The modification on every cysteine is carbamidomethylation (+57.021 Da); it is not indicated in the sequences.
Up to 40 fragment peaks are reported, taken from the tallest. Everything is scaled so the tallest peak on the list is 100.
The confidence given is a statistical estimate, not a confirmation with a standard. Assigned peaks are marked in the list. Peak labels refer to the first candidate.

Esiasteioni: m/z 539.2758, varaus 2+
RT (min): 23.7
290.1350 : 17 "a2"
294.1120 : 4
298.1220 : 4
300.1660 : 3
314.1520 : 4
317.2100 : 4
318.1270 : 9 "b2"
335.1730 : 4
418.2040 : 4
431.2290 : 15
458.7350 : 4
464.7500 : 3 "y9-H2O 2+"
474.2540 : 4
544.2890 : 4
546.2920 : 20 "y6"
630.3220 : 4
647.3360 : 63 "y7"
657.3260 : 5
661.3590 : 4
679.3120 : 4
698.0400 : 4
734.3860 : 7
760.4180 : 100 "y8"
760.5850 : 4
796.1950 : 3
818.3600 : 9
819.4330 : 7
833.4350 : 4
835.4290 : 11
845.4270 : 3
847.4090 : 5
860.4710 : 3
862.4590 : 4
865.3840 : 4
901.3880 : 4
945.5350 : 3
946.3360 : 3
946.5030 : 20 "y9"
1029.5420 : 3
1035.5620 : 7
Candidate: MWITN[+0.9840]GGVAK
Est. probability: 0.70

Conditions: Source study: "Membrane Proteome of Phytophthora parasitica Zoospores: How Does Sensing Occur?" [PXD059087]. In terms of species, the sample is from Phytophthora nicotianae. Experimental condition: material: zoospore flagella membrane fraction; time: zoospore stage; medium: V8 liquid medium, then 2% water agar for 7 days, zoospores released in water; extract: membrane-enriched (Mem-PER), SDS-PAGE gel band in-gel tryptic digest. Enzymatic digestion was performed using trypsin. The instrument was timsTOF Pro.